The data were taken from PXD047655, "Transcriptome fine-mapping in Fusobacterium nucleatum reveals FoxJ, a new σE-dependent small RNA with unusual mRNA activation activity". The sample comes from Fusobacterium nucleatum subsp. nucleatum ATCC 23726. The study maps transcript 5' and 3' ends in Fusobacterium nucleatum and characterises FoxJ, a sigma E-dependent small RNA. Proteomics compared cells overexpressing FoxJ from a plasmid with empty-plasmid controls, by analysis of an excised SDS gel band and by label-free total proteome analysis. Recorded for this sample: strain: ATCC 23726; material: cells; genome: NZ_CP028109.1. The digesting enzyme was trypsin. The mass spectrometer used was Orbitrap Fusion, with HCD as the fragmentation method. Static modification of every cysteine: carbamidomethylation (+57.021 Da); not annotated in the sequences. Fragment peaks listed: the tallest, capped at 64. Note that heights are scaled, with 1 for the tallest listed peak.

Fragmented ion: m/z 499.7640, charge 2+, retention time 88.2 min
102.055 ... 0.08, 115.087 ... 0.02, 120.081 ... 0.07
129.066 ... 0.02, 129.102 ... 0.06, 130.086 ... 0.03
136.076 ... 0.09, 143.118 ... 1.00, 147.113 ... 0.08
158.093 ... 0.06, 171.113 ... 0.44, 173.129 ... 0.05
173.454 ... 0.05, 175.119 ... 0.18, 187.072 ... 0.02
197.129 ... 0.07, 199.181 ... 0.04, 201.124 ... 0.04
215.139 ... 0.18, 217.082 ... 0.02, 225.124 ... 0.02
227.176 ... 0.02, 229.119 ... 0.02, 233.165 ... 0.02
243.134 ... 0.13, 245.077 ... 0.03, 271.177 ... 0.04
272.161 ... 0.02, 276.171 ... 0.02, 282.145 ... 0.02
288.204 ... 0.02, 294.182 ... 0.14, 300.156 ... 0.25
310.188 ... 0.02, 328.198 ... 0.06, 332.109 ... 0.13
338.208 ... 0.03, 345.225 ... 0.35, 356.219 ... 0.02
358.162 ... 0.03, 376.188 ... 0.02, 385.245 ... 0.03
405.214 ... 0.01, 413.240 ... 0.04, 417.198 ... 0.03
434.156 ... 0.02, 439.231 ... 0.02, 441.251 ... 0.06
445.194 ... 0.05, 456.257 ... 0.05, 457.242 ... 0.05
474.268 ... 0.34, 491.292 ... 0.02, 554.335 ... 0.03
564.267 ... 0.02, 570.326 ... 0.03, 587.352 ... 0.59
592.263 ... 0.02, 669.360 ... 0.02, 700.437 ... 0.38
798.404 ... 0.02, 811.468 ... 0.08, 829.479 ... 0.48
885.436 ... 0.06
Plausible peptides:
1. ISEDLFFK (90%)
PTMs: none
Elemental formula: C48H71N9O14
Monoisotopic mass: 997.5120 Da
Matched intensity: 13%
Bonds covered: 7 of 7
Protein match: Ribosomal RNA small subunit methyltransferase A (rsmA, Q8R6B1)
Residues: 197-204
Taxon: Fusobacterium nucleatum
Observed mass: 997.513 Da
Order taken from the database: none
Fragment ions: 102.055 Imm-E; 120.081 Imm-F; 129.102 y1-H2O; 130.086 y1-NH3; 147.113 y1; 173.129 a2; 201.124 b2; 276.171 y2-H2O; 294.182 y2; 417.198 a4; 441.251 y3; 445.194 b4; 554.335 y4; 669.360 y5; 798.404 y6; 885.436 y7